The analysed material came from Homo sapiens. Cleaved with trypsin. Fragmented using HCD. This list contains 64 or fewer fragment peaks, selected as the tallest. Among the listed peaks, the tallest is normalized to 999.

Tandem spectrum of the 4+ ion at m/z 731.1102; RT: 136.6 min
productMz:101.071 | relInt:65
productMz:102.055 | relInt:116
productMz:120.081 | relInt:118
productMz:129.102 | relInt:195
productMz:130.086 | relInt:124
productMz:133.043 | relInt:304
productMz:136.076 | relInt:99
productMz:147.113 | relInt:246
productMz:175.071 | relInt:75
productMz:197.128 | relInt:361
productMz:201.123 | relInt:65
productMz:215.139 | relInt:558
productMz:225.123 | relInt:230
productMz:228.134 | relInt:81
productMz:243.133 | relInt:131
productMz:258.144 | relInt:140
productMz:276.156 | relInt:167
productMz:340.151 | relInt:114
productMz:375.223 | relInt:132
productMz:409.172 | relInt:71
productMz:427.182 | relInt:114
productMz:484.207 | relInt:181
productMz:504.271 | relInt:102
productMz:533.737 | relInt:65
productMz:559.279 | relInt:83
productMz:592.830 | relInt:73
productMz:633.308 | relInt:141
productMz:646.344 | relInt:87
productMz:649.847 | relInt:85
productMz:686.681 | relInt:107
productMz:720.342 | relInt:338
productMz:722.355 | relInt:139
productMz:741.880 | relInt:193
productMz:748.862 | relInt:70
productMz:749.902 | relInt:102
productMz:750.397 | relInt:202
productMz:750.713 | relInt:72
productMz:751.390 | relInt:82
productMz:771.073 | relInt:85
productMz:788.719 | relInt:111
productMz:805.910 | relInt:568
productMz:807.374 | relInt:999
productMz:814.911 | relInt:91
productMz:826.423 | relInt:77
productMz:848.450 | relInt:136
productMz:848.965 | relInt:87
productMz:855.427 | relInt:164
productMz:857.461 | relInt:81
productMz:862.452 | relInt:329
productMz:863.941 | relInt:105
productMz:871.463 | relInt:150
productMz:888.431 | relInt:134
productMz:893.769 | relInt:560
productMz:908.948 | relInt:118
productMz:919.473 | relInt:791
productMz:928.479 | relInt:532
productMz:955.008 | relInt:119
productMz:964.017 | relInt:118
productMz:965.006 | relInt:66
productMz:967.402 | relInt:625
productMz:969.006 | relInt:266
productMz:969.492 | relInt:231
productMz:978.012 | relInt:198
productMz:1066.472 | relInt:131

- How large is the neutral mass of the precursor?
  First m/z − 1.00728, then × 4: 2920.412 Da.

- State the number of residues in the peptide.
  Residue count: 25.

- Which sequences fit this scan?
  ELDSLNSDRLRTVQ(deam)LNVC(cam)SSEEVEK (prob. 85%) or ELDSLN(deam)SDRLRTVQLNVC(cam)SSEEVEK (prob. 10%)

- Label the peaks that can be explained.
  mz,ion
102.055,a1
129.102,y1-H2O
130.086,y1-NH3
133.043,immonium C(cam)
147.113,y1
175.071,int(SS)
201.123,int(SL)
215.139,a2
225.123,b2-H2O
228.134,int(LN)
243.133,b2
258.144,y2-H2O
276.156,y2
340.151,b3-H2O
375.223,y3
427.182,b4-H2O
484.207,y8++
504.271,y4
533.737,y9++
633.308,y5
720.342,y6
741.880,b13-NH3++
750.397,b13++
750.713,y19+++
788.719,y20+++
805.910,b14-H2O++
807.374,y7
814.911,b14++
826.423,y21+++
855.427,y22+++
862.452,b15-H2O++
871.463,b15++
893.769,y23+++
919.473,b16-H2O++
928.479,b16++
967.402,y8
969.006,b17-H2O++
969.492,b17-NH3++
978.012,b17++
1066.472,y9

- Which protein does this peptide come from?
  D-beta-hydroxybutyrate dehydrogenase, mitochondrial (BDH1, Q02338), residues 98 to 122.

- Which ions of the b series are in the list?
  b2, b13, b14, b15, b16 and b17.

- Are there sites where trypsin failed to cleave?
  Missed cleavage count: 2; located after R9 and R11.

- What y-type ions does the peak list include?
  y1, y2, y3, y4, y5, y6, y7, y8, y9, y19, y20, y21, y22 and y23.